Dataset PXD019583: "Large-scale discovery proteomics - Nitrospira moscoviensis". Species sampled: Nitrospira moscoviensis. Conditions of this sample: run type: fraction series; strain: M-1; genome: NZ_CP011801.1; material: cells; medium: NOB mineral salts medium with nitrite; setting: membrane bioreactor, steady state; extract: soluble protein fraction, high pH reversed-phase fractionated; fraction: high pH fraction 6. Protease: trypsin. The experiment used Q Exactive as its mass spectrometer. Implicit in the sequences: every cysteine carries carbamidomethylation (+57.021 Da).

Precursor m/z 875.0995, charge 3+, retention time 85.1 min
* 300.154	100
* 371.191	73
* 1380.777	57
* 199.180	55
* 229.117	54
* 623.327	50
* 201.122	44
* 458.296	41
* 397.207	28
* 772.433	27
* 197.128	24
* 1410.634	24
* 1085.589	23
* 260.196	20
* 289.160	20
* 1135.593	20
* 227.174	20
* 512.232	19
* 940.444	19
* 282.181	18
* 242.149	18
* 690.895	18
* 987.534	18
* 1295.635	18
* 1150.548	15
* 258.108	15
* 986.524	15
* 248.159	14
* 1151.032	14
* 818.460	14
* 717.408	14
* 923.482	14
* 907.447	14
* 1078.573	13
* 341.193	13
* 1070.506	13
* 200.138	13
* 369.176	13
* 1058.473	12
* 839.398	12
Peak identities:
mz,ion
260.196,y(2) +IK
717.408,y(6)
818.460,y(7) +T
1078.573,y(9) +PY
1135.593,y(10) +G
1295.635,y(11) +C
1410.634,y(12) +D
1058.473,y(18)²⁺
1150.548,y(20)²⁺ +AL
227.174,b(2) +IL
199.180,a(2)
282.181,internal-LPA
397.207,internal-PALD
512.232,internal-PALDD
Match: ILPALDDEFAKDCGPYTSLQEIK [0.90]
Mods: only the fixed ones
Formula: C117H183N27O39S
Precursor mass error: -4.6 ppm
Bond coverage: 10 of 22
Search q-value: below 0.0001
Species: Nitrospira moscoviensis
Stretches of unproven order: A4-L5, D6-K11, P15-Y16, S18-E21, I22-K23
Probable second peptide in the scan: DLAAVQWGDLTAPVVNNAEAKPITK [z=3] - b(2) 229.117, y(2) 248.159, b(3) 300.154, b(4) 371.191, y(4) 458.296, y(10) 1085.589, y(13) 1380.777